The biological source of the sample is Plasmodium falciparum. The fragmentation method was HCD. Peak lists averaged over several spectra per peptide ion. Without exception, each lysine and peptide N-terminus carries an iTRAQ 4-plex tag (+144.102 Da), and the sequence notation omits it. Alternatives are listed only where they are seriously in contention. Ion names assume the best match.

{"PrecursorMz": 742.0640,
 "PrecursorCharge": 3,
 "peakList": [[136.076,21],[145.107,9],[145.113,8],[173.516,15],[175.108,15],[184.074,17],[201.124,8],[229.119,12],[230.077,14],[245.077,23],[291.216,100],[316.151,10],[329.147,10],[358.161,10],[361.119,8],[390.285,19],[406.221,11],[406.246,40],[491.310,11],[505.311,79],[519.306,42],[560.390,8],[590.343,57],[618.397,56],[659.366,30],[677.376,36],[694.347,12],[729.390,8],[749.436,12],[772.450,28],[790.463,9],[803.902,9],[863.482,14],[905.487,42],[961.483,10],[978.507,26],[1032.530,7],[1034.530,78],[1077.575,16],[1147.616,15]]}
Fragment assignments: 291.216 is y1; 406.246 is y2; 505.311 is y3; 618.397 is y4; 749.436 is y5; 863.482 is y6; 978.507 is y7; 1077.575 is y8; 406.221 is b2; 519.306 is b3; 590.343 is b4; 677.376 is b5; 790.463 is b6; 905.487 is b7; 1034.530 is b8; 1147.616 is b9; 961.483 is y7-NH3; 659.366 is b5-H2O; 772.450 is b6-H2O; 491.310 is a3; 201.124 is internal SI; 229.119 is internal ID; 230.077 is internal DN; 245.077 is internal DE; 316.151 is internal SID; 329.147 is internal VDN; 358.161 is internal IDE; 361.119 is internal DNM; 145.107 is whole tag
ID: FNIASIDEIVDNMIVDK
ID confidence: 0.99
Other possibilities: none close
Modified residues: only the fixed ones; Molecular formula: C93[13C]6H162N22[15N]2O31S; Calculated monoisotopic mass: 2223.1701 Da; Backbone bonds with an ion: 15 of 16; Residues whose order the peaks leave open: F1-N2